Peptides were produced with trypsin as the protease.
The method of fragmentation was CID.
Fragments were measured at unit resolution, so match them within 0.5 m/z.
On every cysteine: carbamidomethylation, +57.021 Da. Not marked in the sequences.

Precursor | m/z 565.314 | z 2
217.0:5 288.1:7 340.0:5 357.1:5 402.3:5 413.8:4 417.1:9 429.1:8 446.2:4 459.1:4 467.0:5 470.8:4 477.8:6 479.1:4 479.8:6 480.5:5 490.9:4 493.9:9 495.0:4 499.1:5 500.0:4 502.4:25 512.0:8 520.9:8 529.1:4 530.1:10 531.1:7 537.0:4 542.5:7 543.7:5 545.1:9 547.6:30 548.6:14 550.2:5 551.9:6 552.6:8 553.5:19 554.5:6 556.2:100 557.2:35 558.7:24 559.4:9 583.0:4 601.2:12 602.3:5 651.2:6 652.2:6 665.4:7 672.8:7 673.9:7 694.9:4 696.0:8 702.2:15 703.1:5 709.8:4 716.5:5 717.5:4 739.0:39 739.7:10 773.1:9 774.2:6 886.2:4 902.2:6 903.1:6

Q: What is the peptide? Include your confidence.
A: {"QDLATALEIR": "almost certain, 98%"}

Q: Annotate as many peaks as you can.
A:
288.1,y2
417.1,y3
530.1,y4
601.2,y5
702.2,y6
773.1,y7
357.1,b3
529.1,b5
340.0,b3-NH3
696.0,b7-NH3
556.2,prec-H2O++
602.3,y5 M+1
703.1,y6 M+1

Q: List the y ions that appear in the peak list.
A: y2, y3, y4, y5, y6 and y7.

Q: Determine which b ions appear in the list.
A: b3 and b5.